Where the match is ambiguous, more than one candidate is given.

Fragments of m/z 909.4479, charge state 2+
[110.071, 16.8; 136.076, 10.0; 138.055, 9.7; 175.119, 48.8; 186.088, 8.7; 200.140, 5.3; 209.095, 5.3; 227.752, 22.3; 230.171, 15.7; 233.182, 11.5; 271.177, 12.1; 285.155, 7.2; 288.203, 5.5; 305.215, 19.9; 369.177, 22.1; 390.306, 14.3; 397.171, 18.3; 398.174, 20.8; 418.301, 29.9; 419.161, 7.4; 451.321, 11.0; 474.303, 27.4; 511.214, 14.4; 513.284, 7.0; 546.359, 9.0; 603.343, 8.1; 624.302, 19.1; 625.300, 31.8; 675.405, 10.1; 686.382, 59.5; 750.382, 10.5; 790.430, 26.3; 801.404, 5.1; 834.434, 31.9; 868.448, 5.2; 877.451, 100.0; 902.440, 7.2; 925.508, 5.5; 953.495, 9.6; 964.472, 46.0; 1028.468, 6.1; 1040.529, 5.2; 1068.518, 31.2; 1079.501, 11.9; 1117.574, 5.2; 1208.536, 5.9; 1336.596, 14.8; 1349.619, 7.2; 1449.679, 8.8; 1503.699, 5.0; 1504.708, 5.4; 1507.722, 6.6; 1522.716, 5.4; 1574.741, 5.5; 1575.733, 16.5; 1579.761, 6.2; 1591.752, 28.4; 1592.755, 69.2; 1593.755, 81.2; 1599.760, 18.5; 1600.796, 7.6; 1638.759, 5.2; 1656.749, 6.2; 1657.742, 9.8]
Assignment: (tmtpro)-LQEDYDM(ox)ESVLR
Confidence in the match: 99%
Other candidates: none close
Chemical formula: C71[13C]7H125N17[15N]2O28S; Precursor error: -1.4 ppm; Intensity explained: 46%; Source protein: Serpin B9 (SERPINB9, P50453); Position in protein: 274-285; Organism: Homo sapiens; Measured neutral mass: 1816.881 Da; Residues whose order the peaks leave open: S9-V10
Identified fragments:
y1 175.119
y2 288.203
y4 474.303
y5 603.343
y6 750.382
y8 1028.468
b1 418.301
b2 546.359
b3 675.405
b4 790.430
b5 953.495
b6 1068.518
y2-NH3 271.177
y6-CH4SO 686.382
y8-CH4SO 964.472
y9-CH4SO 1079.501
y10-CH4SO 1208.536
y11-CH4SO 1336.596
a1 390.306
a6 1040.529
prec-CH4SO(2+) 877.451
imm Y 136.076
tag ion 305.215

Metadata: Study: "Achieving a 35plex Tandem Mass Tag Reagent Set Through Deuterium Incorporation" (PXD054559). Species: Homo sapiens. Proteolytic enzyme: trypsin. Frag. method: HCD.